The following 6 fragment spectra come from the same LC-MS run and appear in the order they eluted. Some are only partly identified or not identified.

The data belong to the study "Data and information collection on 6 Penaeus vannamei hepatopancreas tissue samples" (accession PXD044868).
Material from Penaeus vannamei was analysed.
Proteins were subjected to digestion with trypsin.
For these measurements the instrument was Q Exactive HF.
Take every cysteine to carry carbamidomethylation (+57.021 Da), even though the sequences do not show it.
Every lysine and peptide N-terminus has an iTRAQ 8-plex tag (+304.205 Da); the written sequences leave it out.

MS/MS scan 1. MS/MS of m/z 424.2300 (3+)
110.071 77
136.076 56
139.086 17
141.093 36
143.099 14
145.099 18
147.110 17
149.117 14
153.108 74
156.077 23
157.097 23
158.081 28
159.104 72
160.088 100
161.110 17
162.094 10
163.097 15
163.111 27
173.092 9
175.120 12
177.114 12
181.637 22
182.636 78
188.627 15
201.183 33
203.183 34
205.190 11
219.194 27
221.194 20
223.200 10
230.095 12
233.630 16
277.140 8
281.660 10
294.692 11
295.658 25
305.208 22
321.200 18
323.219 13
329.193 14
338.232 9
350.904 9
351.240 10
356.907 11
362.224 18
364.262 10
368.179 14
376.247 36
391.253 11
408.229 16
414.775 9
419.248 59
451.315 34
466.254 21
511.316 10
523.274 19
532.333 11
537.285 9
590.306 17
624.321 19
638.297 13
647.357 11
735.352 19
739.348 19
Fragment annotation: 173.092 (y2 +PG) | 329.193 (y3 +R) | 466.254 (y4 +H) | 233.630 (y4(2+)) | 537.285 (y5 +A) | 624.321 (y6 +S) | 739.348 (y7 +D) | 419.248 (b2 +GG) | 532.333 (b3 +I) | 647.357 (b4 +D) | 391.253 (a2) | 110.071 (immonium H)
Suggested sequence: GGIDSAHRPG (confidence 99%)
Molecular formula: C46[13C]7H87N18[15N]O17 | Explained intensity: 19% | Bonds covered: 7 of 9 | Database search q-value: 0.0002

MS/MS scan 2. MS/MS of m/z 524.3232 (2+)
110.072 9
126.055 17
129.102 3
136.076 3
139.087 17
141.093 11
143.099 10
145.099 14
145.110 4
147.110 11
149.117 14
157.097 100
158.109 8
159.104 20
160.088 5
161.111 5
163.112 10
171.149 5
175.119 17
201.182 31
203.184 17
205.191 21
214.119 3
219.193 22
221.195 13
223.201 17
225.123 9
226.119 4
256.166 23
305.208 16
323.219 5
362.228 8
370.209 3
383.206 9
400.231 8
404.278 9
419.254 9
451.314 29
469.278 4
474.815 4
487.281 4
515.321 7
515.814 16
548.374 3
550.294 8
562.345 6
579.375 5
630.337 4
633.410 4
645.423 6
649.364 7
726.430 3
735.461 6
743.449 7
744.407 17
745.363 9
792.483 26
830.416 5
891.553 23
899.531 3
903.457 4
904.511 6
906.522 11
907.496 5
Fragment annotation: no assignments
Suggested sequence: none found

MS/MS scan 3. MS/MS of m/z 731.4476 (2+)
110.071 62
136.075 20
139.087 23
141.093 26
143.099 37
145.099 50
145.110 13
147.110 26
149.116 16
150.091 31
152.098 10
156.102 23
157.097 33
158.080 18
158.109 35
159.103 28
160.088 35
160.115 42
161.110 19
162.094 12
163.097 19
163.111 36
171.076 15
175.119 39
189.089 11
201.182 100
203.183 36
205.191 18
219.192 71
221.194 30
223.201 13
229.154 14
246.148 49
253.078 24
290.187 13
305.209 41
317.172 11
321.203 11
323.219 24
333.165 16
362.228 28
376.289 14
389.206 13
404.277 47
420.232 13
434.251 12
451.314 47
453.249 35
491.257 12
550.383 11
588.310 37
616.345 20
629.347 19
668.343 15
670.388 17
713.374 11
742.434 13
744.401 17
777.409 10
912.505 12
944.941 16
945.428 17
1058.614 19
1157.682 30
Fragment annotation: no assignments
Suggested sequence: no confident match

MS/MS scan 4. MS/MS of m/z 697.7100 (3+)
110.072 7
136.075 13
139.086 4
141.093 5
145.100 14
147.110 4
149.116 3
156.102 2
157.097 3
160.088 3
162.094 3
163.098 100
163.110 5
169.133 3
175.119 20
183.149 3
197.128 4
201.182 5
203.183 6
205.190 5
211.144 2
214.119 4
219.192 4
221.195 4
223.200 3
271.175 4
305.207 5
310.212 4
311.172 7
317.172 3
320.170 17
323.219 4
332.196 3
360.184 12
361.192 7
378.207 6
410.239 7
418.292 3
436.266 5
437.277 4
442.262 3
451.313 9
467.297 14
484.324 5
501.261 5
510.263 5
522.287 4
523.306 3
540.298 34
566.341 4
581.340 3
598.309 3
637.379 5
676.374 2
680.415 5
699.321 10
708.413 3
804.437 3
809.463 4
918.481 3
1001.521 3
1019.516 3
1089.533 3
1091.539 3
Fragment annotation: 451.313 (y1 +K) | 566.341 (y2 +D) | 637.379 (y3 +A) | 708.413 (y4 +A) | 809.463 (y5 +T) | 418.292 (b1 +L) | 676.374 (b3 +EE) | 804.437 (b4 +Q) | 918.481 (b5 +N) | 1019.516 (b6 +T) | 1001.521 (b6-18) | 136.075 (immonium Y)
Suggested sequence: LEEQNTYVTAADK isolated at M+1 (confidence 90%)
Molecular formula: C77[13C]14H148N22[15N]2O31 | Explained intensity: 12% | Bonds covered: 10 of 12 | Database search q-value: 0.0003

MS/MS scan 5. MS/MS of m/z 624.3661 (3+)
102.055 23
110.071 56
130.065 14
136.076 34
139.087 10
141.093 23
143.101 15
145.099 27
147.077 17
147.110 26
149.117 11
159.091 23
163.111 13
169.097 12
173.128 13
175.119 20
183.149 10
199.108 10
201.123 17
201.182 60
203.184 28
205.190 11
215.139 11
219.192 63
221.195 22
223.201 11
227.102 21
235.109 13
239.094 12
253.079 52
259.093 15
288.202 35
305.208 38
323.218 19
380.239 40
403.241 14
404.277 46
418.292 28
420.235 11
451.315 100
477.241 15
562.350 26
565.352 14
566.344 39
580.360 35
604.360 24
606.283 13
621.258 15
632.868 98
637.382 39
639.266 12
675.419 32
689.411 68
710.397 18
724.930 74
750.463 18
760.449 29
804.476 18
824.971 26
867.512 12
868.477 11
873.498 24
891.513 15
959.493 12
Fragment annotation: 451.315 (y1 +K) | 580.360 (y2 +E) | 867.512 (y5 +SSL) | 404.277 (b1 +V) | 562.350 (b3 +GT) | 804.476 (b5 +LE) | 891.513 (b6 +S) | 873.498 (b6-18) | 102.055 (immonium E)
Suggested sequence: VGTLESLSSLEK (confidence 99%)
Molecular formula: C68[13C]14H143N19[15N]2O27 | Explained intensity: 17% | Bonds covered: 7 of 11 | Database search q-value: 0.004

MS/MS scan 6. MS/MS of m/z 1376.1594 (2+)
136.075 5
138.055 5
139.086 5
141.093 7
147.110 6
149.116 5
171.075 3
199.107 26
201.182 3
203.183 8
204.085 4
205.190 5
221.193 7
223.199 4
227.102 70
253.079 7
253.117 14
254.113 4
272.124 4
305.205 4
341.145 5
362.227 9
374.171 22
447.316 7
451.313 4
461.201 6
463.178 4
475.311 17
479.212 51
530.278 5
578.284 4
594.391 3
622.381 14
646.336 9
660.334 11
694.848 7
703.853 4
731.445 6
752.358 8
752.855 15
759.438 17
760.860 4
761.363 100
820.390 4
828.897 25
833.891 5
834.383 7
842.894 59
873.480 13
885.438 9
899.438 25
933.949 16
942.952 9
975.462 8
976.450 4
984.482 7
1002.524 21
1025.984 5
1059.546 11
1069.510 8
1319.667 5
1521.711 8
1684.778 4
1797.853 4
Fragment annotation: 253.117 (y2 +FS) | 479.212 (y4 +PE) | 578.284 (y5 +V) | 362.227 (b1 +G) | 475.311 (b2 +I) | 622.381 (b3 +F) | 759.438 (b4 +H) | 873.480 (b5 +N) | 1002.524 (b6 +E) | 1059.546 (b7 +G) | 1319.667 (b9 +PY) | 1521.711 (b11 +SD) | 761.363 (b11(2+)) | 1684.778 (b12 +Y) | 842.894 (b12(2+)) | 1797.853 (b13 +I) | 899.438 (b13(2+)) | 942.952 (b14(2+) +S) | 461.201 (y4-18) | 752.358 (b11-18(2+)) | 752.855 (b11-17(2+)) | 833.891 (b12-18(2+)) | 834.383 (b12-17(2+)) | 933.949 (b14-18(2+)) | 984.482 (b15-18(2+)) | 447.316 (a2) | 594.391 (a3) | 731.445 (a4) | 199.107 (int PE-28) | 227.102 (int PE) | 374.171 (int PEF) | 463.178 (int PYSD) | 136.075 (immonium Y)
Suggested sequence: GIFHNEGPYSDYISTTSVPEFS (confidence 99%)
Molecular formula: C118[13C]7H179N28[15N]O41 | Explained intensity: 75% | Bonds covered: 15 of 21 | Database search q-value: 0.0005